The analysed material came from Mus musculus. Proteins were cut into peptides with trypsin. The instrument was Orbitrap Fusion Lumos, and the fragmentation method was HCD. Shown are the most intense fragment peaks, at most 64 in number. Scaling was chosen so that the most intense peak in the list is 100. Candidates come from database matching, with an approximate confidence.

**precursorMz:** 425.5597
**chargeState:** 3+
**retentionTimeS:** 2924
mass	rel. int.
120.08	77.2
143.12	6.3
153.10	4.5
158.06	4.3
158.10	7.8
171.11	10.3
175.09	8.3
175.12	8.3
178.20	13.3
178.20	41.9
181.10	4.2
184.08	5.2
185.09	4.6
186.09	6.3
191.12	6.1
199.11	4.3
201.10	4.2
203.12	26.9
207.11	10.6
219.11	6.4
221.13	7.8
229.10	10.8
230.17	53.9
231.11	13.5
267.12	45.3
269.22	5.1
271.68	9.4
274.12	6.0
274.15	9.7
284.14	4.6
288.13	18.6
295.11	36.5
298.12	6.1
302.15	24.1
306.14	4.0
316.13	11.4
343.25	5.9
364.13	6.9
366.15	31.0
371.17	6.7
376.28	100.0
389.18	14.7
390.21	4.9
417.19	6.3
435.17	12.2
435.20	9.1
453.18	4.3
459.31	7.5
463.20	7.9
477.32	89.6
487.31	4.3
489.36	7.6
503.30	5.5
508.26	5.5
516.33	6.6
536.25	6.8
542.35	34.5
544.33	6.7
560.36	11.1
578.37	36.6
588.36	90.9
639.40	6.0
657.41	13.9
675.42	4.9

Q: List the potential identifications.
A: {"M[Oxidation]FASFPTTK[TMT6plex]": 0.99}

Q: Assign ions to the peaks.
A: 120.08: Imm-F | 171.11: int. PT-CO | 181.10: int. PT-H2O | 191.12: int. FA-CO | 199.11: int. PT | 219.11: int. FA | 230.17: tag ion | 231.11: b(2)-CH4SO | 267.12: a(2) | 288.13: int. FAS-H2O | 295.11: b(2) | 302.15: b(3)-CH4SO | 306.14: int. FAS | 366.15: b(3) | 376.28: y(1) | 389.18: b(4)-CH4SO | 435.17: b(4)-H2O | 453.18: b(4) | 459.31: y(2)-H2O | 477.32: y(2) | 536.25: b(5)-CH4SO | 560.36: y(3)-H2O | 578.37: y(3) | 657.41: y(4)-H2O | 675.42: y(4)

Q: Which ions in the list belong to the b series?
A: b2, b3 and b4.

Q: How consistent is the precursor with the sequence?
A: Calculated m/z: 425.5599; error: -0.5 ppm.

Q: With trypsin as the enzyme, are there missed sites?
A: Missed sites: 0.